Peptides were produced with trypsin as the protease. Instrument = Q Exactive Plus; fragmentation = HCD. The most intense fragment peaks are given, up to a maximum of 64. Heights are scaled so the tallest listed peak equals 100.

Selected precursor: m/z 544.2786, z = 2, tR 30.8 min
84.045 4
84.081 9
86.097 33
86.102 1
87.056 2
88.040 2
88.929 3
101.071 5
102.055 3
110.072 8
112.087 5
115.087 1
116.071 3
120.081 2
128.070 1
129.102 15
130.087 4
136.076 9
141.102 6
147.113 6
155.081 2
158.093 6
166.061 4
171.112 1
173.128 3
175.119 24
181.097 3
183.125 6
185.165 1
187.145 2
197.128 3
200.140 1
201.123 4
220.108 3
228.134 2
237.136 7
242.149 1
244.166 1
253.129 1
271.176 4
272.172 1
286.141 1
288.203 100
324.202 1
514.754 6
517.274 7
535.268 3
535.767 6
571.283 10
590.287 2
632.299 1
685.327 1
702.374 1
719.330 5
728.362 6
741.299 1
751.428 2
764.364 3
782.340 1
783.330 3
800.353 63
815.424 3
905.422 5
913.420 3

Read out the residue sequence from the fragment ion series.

Precursor m/z = 544.2786, charge = 2+, neutral mass = 1086.543 Da.

From a start of water plus a proton (19.018), the y ions read from the C-terminal end:
y1 175.119: +156.101 = R
y2 288.203: +113.084 = L/I
y4 517.274: +229.071 = maybe D + N; order not shown
y5 632.299: +115.025 = D
y6 719.330: +87.031 = S
y? 905.422: +186.092 = maybe W, or S + V; order not shown
Delta (MH+ - last y): 182.13 = R with the terminal +26.02

b-ion series, N-terminus onward, starting at 1.007 (a proton):
b1 183.125: +182.118 = R with the terminal +26.02
b? 571.283: +388.158 = a gap of unknown composition
b? 685.327: +114.044 = N
b? 800.353: +115.026 = D
Delta (MH+ - H2O - last b): 269.19 = maybe L/I + R; order not shown

Together the steps give (+26)-R[gap 186.092]SDNDLR, with each open stretch written as its mass. L = Leu or Ile.

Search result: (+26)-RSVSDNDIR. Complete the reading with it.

SV weighs 186.100, for the gap of 186.092.
The peptide's calculated mass is 1086.542 Da.

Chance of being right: 85%
Peaks accounted for: [(86.097, "L/I immonium"), (87.056, "N immonium"), (88.040, "D immonium"), (112.087, "R-NH3 immonium"), (158.093, "y1-NH3"), (175.119, "y1"), (183.125, "b1"), (253.129, "b2-NH3"), (271.176, "y2-NH3"), (286.141, "b5²⁺"), (288.203, "y2"), (517.274, "y4"), (535.268, "precursor-H2O²⁺"), (535.767, "precursor-NH3²⁺"), (571.283, "b5"), (632.299, "y5"), (685.327, "b6"), (719.330, "y6"), (782.340, "b7-H2O"), (783.330, "b7-NH3"), (800.353, "b7"), (905.422, "y8")]